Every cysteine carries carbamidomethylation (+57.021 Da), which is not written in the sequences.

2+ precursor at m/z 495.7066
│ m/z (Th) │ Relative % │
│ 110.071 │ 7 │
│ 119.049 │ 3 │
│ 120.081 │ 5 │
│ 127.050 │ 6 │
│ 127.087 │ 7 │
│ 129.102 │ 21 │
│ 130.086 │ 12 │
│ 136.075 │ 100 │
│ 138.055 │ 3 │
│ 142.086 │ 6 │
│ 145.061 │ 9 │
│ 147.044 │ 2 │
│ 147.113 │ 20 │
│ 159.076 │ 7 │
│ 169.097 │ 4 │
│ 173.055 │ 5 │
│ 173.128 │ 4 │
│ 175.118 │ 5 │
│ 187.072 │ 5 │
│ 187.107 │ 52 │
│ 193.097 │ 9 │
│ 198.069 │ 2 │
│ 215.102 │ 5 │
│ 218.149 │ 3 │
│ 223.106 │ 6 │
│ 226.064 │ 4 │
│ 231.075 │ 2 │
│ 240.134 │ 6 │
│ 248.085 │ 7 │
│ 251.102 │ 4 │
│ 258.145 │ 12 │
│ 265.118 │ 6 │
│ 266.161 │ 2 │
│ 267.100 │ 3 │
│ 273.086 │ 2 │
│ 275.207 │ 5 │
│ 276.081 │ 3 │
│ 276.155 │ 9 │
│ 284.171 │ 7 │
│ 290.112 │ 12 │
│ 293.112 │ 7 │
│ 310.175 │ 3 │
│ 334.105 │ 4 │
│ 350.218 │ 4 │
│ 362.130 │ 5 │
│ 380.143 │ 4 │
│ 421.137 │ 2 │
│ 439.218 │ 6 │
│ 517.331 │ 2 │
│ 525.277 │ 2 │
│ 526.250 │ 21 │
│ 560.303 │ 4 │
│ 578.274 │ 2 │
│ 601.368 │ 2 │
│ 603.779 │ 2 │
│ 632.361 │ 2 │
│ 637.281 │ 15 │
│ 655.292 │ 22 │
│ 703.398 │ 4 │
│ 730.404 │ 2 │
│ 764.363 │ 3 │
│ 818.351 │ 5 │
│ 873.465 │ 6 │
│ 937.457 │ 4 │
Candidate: DGYESYEK [99%]
Chemical formula: C43H59N9O18
Mass error: +0.8 ppm
Share of listed intensity explained: 54%
Bonds covered: 6 of 7
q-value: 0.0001
Measured neutral mass: 989.399 Da
Residues whose order the peaks leave open: D1-G2
Fragment ions:
129.10	y1-18
130.09	y1-17
136.08	immonium Y
145.06	a2
147.11	y1
173.06	b2
223.11	int SY-28
251.10	int SY
258.15	y2-18
265.12	int YE-28
276.16	y2
293.11	int YE
380.14	int YES
439.22	y3
526.25	y4
637.28	y5-18
655.29	y5
818.35	y6

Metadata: The protein sample was treated with trypsin for digestion. The instrument in this experiment was Q Exactive; ions were fragmented by HCD.